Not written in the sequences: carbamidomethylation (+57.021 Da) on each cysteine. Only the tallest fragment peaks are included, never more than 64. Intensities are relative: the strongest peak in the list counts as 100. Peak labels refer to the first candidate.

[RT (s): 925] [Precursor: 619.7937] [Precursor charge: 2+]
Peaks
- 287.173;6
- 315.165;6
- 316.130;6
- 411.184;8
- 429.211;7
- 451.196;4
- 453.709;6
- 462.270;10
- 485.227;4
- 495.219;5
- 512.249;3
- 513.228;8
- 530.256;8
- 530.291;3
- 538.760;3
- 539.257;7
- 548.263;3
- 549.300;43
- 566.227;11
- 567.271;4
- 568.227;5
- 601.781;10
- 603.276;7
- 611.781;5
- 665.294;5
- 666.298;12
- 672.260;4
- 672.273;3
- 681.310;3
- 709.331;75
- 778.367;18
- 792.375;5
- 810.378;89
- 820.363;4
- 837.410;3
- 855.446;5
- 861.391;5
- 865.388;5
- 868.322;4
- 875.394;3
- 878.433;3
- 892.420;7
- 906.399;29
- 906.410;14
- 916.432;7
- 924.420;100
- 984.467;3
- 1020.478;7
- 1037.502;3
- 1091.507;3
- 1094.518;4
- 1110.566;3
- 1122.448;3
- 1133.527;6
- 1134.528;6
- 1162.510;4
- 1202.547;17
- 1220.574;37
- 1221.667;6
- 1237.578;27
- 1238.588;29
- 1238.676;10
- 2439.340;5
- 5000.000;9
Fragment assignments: [(462.270, "y_4"), (549.300, "y_5 +S"), (709.331, "y_6 +C"), (810.378, "y_7 +T"), (924.420, "y_8 +N"), (1037.502, "y_9 +L"), (1094.518, "y_10 +G"), (315.165, "b_4"), (429.211, "b_5 +N"), (530.256, "b_6 +T"), (792.375, "y_7-18"), (906.410, "y_8-18"), (453.709, "y_8-18^2+"), (1020.478, "y_9-17"), (538.760, "y_10-18^2+"), (539.257, "y_10-17^2+"), (1133.527, "y_11-18"), (1134.528, "y_11-17"), (567.271, "y_11-18^2+"), (512.249, "b_6-18"), (513.228, "b_6-17"), (672.273, "b_7-18"), (287.173, "a_4"), (1238.588, "p")]
First choice: SGGLNTCSSSIR
Estimated confidence: secure, 99%
Close rivals: none close
Calculated mass: 1237.5721 Da | Matched intensity: 59% | Backbone bonds with an ion: 7 of 11 | Neutral mass: 1237.573 Da | Residues whose order the peaks leave open: S1-G2, S9-R12

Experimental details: Organism of origin: Adineta vaga. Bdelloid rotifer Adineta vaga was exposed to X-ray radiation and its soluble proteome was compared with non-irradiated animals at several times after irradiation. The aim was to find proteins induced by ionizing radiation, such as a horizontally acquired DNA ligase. The sample: material: whole animal soluble protein extract. Digestion of the proteins employed trypsin. Analysis was carried out on timsTOF Pro.